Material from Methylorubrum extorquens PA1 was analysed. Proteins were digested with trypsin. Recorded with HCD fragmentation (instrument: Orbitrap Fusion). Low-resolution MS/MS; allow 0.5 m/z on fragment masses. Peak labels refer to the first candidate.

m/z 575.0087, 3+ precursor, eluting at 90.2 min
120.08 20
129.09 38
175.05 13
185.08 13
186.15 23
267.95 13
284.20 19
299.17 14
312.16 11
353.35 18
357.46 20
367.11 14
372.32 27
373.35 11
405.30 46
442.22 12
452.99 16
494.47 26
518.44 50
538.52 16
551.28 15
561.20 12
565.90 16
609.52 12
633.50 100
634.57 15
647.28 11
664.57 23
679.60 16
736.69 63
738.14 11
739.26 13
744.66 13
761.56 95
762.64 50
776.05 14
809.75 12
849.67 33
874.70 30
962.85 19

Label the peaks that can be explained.
175.05 y1 +R; 405.30 y3 +TE; 518.44 y4 +I; 633.50 y5 +D; 761.56 y6 +Q; 874.70 y7 +I; 494.47 y8++ +L; 186.15 b2 +GK; 679.60 b7; 736.69 b8 +G; 849.67 b9 +L; 962.85 b10 +I; 538.52 a6; 634.57 y5 M+1; 762.64 y6 M+1

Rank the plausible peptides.
GKPVALIGLIQDITER, very high